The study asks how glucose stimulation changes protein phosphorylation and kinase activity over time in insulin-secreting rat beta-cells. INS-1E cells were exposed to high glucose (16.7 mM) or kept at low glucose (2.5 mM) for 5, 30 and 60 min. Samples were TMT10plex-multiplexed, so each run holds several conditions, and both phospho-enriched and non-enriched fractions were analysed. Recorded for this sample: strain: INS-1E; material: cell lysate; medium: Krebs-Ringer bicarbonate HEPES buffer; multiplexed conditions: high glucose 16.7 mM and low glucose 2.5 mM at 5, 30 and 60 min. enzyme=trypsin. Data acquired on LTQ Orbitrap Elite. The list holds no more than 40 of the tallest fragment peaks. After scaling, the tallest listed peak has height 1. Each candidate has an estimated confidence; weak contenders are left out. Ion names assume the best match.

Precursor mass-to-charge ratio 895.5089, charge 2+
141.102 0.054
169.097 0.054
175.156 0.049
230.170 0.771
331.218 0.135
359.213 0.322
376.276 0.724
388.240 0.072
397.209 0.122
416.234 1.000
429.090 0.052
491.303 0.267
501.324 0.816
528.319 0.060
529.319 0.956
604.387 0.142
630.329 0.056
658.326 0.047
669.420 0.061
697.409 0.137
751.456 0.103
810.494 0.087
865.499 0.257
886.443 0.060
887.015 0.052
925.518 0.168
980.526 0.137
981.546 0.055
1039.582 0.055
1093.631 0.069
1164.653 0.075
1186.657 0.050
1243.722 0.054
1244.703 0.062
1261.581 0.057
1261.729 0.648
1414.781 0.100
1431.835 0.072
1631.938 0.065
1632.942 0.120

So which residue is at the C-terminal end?
The residue is lysine (K).

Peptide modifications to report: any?
Yes, it carries a TMT 6/10/11-plex tag on the N-terminus and a TMT 6/10/11-plex tag on K12.

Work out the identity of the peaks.
m/z 376.28: y1 +K(tmt)
m/z 491.30: y2 +D
m/z 604.39: y3 +L
m/z 751.46: y4 +F
m/z 865.50: y5 +N
m/z 980.53: y6 +D
m/z 1164.65: y8 +AL
m/z 359.21: b1 +(tmt)-E
m/z 416.23: b2 +G
m/z 529.32: b3 +I
m/z 697.41: b5 +PA
m/z 810.49: b6 +L
m/z 925.52: b7 +D
m/z 1414.78: y11-NH3
m/z 331.22: a1
m/z 388.24: a2
m/z 501.32: a3
m/z 141.10: int PA-CO
m/z 169.10: int PA
m/z 397.21: int PALD
m/z 230.17: cleaved tag

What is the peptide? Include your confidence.
(tmt)-EGIPALDNFLDK(tmt) (confident)

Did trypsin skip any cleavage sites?
There are none.